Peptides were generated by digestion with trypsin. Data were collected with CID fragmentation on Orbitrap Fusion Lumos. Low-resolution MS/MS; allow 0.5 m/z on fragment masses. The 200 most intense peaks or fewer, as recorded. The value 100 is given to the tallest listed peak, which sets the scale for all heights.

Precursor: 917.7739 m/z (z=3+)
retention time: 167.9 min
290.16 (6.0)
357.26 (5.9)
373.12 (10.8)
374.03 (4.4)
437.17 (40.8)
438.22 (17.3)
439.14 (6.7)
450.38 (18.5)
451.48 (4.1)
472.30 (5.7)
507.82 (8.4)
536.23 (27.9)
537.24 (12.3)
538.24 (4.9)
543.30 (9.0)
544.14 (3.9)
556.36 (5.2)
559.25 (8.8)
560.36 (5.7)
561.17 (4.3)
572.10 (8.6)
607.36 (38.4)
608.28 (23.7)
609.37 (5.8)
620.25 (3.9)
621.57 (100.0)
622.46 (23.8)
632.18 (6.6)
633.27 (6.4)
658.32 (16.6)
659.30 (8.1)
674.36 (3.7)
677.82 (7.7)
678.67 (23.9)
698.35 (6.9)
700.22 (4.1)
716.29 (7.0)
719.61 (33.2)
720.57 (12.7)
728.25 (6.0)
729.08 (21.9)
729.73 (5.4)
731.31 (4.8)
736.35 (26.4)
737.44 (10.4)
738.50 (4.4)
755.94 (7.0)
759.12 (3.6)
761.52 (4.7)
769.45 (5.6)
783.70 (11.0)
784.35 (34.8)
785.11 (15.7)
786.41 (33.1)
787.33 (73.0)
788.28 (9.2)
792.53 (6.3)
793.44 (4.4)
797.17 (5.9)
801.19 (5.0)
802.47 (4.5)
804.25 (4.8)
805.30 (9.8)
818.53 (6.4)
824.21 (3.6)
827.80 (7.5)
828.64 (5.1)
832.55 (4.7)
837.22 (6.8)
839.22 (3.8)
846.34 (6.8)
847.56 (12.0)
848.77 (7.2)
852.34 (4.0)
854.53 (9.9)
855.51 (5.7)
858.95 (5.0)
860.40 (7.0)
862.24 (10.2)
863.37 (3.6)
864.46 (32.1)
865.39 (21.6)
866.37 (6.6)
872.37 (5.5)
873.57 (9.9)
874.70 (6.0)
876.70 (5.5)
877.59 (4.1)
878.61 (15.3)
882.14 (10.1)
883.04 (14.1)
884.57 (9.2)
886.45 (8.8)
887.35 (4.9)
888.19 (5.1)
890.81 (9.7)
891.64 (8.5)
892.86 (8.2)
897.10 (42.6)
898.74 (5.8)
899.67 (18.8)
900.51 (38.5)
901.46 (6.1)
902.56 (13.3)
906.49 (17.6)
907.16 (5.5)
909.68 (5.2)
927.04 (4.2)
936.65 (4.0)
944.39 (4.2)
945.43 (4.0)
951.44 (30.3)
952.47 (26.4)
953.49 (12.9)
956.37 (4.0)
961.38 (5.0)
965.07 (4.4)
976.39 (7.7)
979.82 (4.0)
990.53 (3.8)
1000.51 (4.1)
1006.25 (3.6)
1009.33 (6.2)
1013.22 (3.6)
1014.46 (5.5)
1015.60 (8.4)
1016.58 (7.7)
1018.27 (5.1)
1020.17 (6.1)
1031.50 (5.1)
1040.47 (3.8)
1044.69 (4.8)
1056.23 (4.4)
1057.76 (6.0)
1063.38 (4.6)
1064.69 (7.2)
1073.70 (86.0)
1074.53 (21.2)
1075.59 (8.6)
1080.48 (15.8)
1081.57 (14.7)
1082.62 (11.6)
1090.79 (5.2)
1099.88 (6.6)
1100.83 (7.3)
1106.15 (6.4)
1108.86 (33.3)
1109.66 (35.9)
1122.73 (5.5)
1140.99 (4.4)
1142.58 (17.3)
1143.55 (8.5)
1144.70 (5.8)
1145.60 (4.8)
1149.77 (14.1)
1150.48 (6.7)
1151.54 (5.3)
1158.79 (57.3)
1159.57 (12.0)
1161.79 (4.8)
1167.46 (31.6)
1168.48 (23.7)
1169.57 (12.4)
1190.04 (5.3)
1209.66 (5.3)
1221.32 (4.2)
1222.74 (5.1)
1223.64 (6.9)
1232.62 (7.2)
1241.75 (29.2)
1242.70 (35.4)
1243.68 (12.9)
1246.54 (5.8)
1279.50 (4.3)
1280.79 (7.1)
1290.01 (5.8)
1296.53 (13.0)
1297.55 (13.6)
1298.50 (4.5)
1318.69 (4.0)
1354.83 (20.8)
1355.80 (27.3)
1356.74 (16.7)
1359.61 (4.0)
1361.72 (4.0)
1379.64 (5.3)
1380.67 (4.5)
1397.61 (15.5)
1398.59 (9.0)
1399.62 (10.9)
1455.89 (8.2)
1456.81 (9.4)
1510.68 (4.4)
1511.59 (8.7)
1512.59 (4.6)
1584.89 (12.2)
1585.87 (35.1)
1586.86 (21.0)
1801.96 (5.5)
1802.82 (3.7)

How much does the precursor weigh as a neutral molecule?
Subtract 1.00728 from the m/z and multiply the result by 3: 2750.300 Da.

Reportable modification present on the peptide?
Yes - a TMT 6/10/11-plex tag on the N-terminus and oxidation on M20.

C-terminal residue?
Arginine, i.e. R.

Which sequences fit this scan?
[TMT6plex]-EAEVQIDQVLTESESQEAVM[Oxidation]DR
Confidence in the match: 99%

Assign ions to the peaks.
{"290.16": "y(2)", "437.17": "y(3)", "536.23": "y(4)", "607.36": "y(5)", "736.35": "y(6)", "864.46": "y(7)", "951.44": "y(8)", "1080.48": "y(9)", "1167.46": "y(10)", "1296.53": "y(11)", "1397.61": "y(12)", "1510.68": "y(13)", "755.94": "y(13)++", "805.30": "y(14)++", "927.04": "y(16)++", "559.25": "b(3)", "658.32": "b(4)", "786.41": "b(5)", "899.67": "b(6)", "1014.46": "b(7)", "1142.58": "b(8)", "1241.75": "b(9)", "621.57": "b(9)++", "1354.83": "b(10)", "1455.89": "b(11)", "1584.89": "b(12)", "1108.86": "b(18)++", "846.34": "y(7)-H2O", "1150.48": "y(10)-NH3", "769.45": "b(5)-NH3", "1223.64": "b(9)-H2O", "719.61": "b(11)-H2O++", "537.24": "y(4) iso1", "659.30": "b(4) iso1", "737.44": "y(6) iso1", "865.39": "y(7) iso1", "1143.55": "b(8) iso1", "1151.54": "y(10)-NH3 iso1", "1168.48": "y(10) iso1", "1398.59": "y(12) iso1"}

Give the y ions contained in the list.
y2, y3, y4, y5, y6, y7, y8, y9, y10, y11, y12, y13, y14 and y16.

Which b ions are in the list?
b3, b4, b5, b6, b7, b8, b9, b10, b11, b12 and b18.